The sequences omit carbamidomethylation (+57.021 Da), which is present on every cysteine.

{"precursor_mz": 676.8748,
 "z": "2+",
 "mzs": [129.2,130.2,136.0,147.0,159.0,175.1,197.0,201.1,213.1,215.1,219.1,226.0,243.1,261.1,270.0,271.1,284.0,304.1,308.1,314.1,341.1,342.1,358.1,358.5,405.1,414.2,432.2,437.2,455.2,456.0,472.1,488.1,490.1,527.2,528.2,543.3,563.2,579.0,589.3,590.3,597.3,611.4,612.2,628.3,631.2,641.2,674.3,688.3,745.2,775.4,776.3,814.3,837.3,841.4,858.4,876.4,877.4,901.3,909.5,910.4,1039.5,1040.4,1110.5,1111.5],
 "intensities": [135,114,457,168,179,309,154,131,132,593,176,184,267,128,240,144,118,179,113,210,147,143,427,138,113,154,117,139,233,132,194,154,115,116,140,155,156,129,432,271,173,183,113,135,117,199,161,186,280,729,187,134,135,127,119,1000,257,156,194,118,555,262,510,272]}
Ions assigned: 876.4 = y8, 775.4 = y7, 215.1 = a2, 1039.5 = y9, 1110.5 = y10, 136.0 = Y immonium, 589.3 = y5, 175.1 = y1, 1111.5 = y10+i, 243.1 = b2, 1040.4 = y9+i, 877.4 = y8+i, 270.0 = y2-18, 314.1 = b3, 776.3 = y7+i, 688.3 = y6, 488.1 = y4, 837.3 = a8, 858.4 = y8-18
Top hit: ELAYTSVTTVLR, 99%
Molecular formula: C60H101N15O20 | Calculated monoisotopic mass: 1351.7347 Da | Error: +0.2 ppm | Bond coverage: 8 of 11 | Protein match: Transcriptional repressor, CopY family (Tery_2564, Q111R1) | Location: 47-58 | Organism: Trichodesmium erythraeum | Observed mass: 1351.735 Da

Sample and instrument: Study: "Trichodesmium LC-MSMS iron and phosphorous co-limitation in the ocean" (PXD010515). The origin of the sample is Trichodesmium erythraeum IMS101. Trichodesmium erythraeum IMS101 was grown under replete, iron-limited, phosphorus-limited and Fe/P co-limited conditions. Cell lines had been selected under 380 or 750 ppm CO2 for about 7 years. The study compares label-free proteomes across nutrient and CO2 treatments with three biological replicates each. The sample: strain: IMS101. The peptides result from digestion with trypsin. Mass spectrometer used: Orbitrap Fusion. Fragment m/z values are accurate only to about 0.5.